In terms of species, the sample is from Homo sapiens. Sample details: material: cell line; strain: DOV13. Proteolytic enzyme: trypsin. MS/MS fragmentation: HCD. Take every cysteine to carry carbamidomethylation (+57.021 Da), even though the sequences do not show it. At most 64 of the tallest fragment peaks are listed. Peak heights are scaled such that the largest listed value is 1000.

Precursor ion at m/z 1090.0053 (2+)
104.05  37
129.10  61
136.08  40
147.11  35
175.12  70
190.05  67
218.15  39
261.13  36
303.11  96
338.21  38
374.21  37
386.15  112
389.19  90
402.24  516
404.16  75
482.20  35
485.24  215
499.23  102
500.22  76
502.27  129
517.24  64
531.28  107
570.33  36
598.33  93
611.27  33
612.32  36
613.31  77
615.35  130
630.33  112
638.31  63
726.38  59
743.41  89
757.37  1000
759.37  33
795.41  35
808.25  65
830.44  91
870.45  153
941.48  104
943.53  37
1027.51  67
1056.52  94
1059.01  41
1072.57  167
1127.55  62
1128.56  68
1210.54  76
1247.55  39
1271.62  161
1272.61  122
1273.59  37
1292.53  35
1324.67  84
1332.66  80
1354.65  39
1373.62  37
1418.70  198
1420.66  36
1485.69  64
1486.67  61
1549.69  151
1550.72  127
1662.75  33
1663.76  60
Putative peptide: NGMTLLMM(ox)GSADALPEEPSAK
Certainty: tentative
Other contenders: NGMTLLM(ox)MGSADALPEEPSAK (tentative)
From protein: Ubiquitin carboxyl-terminal hydrolase 14 (USP14, P54578)
Position in protein: 65-85
Species: Homo sapiens
Neutral mass: 2177.996 Da
Peak identities (first sequence): {"M immonium": 104.05, "y1-H2O": 129.10, "y1": 147.11, "y2": 218.15, "b3": 303.11, "b4-H2O": 386.15, "y4": 402.24, "b4": 404.16, "b5-H2O": 499.23, "b5": 517.24, "y5": 531.28, "internal PEEPSA": 611.27, "b6-H2O": 612.32, "b6-NH3": 613.31, "b6": 630.33, "y7": 757.37, "y8": 870.45, "y10": 1056.52, "y11": 1127.55, "y11 M+1": 1128.56, "y13": 1271.62, "b13-NH3": 1292.53, "y14-CH4SO": 1354.65, "y15-CH4SO": 1485.69, "y15": 1549.69}